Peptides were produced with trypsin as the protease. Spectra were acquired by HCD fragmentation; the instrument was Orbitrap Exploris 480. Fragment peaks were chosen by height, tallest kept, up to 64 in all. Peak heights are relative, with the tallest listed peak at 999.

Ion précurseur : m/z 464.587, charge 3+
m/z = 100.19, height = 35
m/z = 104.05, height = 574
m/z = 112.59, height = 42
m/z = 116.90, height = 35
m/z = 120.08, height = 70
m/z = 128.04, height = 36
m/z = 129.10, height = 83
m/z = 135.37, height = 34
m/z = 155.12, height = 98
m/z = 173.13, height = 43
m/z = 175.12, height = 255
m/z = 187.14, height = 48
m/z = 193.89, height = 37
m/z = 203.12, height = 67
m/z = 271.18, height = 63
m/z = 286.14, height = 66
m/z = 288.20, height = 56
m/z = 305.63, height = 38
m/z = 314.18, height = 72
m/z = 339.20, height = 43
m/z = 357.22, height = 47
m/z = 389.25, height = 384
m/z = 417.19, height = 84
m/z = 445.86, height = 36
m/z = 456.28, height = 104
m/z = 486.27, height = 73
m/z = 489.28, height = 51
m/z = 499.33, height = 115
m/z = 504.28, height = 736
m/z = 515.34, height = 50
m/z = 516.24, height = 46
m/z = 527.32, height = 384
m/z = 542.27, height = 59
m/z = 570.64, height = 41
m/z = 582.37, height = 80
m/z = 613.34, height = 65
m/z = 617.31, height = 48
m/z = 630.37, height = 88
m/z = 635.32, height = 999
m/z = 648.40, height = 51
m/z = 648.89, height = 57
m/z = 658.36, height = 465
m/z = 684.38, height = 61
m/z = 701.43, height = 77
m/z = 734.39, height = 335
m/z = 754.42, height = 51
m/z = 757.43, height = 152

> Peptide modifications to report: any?
Negative.

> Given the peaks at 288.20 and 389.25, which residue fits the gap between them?
The gap amounts to 101.05; the matching residue is threonine (T) at residue mass 101.05.

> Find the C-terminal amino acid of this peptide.
Residue: arginine (R).

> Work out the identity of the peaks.
y1	175.12
y2	288.20
y3	389.25
y4	504.28
y5	635.32
y6	734.39
b3	357.22
b4	456.28
b5	527.32
b6	658.36
b7	757.43
y2-NH3	271.18
y4-H2O	486.27
y5-H2O	617.31
b2-H2O^2	112.59
b3-H2O	339.20
a5	499.33
a6	630.37
int. DVA	286.14
int. DVAM	417.19
imm. M	104.05

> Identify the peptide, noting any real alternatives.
{"KIDVAMVMDTLR": "very strong, 99%"}

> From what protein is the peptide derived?
Heterodisulfide reductase subunit C (SAMN02745219_00922, A0A1M6DI86, Desulfofundulus thermosubterraneus), residues 86 to 97.

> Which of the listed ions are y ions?
y1, y2, y3, y4, y5 and y6.

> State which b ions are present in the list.
b3, b4, b5, b6 and b7.